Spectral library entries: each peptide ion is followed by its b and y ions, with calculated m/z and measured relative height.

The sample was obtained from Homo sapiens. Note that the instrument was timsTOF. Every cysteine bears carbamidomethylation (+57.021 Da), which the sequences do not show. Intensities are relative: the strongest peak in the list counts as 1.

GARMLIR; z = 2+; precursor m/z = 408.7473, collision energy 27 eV
285.167 [0.681] [b(3)] 288.203 [0.948] [y(2)] 529.292 [0.333] [b(5)] 532.328 [1.000] [y(4)] 642.376 [0.162] [b(6)] 688.429 [0.181] [y(5)]

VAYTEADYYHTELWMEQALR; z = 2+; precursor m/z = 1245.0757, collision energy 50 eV
635.304 [1.000] [b(6)] 913.394 [0.436] [b(8)] 933.461 [0.515] [y(7)] 1175.588 [0.416] [y(9)] 1443.606 [0.386] [b(12)]

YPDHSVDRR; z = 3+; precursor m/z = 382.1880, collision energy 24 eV
331.220 [0.546] [y(2)] 385.207 [1.000] [y(6)^2+] 442.720 [0.945] [y(7)^2+] 446.247 [0.339] [y(3)] 491.247 [0.814] [y(8)^2+] 600.241 [0.388] [b(5)] 632.347 [0.361] [y(5)]

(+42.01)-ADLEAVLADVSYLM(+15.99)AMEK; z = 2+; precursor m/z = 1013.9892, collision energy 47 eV
342.166 [0.167] [b(3)] 471.209 [0.524] [b(4)] 478.233 [0.238] [y(4)] 542.246 [1.000] [b(5)] 641.314 [0.143] [b(6)] 754.398 [0.109] [b(7)] 825.435 [0.146] [b(8)] 901.416 [0.184] [y(7)]
988.448 [0.170] [y(8)] 1202.543 [0.228] [y(10)] 1273.580 [0.163] [y(11)] 1386.664 [0.150] [y(12)] 1556.770 [0.088] [y(14)]

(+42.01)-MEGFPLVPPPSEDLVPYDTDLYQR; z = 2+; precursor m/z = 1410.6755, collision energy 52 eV
303.101 [0.504] [b(2)] 360.122 [0.892] [b(3)] 507.191 [0.883] [b(4)] 604.244 [0.324] [b(5)] 717.328 [1.000] [b(6)] 795.400 [0.522] [y(6)] 816.396 [0.757] [b(7)] 913.449 [0.549] [b(8)]
1170.543 [0.658] [y(9)] 1269.611 [0.631] [y(10)]